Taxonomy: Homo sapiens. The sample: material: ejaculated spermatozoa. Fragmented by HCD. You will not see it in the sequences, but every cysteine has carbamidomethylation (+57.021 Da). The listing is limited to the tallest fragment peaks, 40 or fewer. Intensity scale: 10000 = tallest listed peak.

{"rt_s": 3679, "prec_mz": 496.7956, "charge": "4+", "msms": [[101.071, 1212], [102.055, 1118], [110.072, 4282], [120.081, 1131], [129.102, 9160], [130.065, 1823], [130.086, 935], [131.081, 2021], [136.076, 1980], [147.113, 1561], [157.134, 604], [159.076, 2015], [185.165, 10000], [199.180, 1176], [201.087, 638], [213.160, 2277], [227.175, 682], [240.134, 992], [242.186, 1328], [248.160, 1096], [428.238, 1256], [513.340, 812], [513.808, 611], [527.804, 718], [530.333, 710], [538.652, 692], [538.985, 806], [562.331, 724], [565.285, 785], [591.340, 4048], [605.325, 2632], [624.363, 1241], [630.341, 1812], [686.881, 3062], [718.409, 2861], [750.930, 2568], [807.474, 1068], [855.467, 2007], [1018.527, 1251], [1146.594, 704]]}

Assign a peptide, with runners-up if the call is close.
IVSALKLIQYHLTQQTK
How sure: high, 99%
Next best: none in contention

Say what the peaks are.
101.071 → immonium Q
110.072 → immonium H
129.102 → y1-H2O
130.086 → y1-NH3
131.081 → internal SA-CO
136.076 → immonium Y
147.113 → y1
159.076 → internal SA
185.165 → a2
199.180 → internal LI-CO
213.160 → b2
227.175 → internal LI
242.186 → internal LK
248.160 → y2
428.238 → y7^2
538.652 → y13^3
538.985 → y13^3 M+1
562.331 → y14^3
565.285 → y9-NH3^2
591.340 → y15^3
605.325 → y5
624.363 → y16^3
630.341 → y10^2
686.881 → y11^2
718.409 → y6
750.930 → y12^2
807.474 → y13^2
855.467 → y7
1018.527 → y8
1146.594 → y9

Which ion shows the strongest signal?
The signal at m/z 185.165 is annotated a2: the first 2 residues (IV), charge 1+, minus CO.

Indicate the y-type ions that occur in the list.
y1, y2, y5, y6, y7, y8, y9, y10, y11, y12, y13, y14, y15 and y16.

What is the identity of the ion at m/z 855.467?
m/z 855.467: y7, the last 7 residues (HLTQQTK), charge 1+.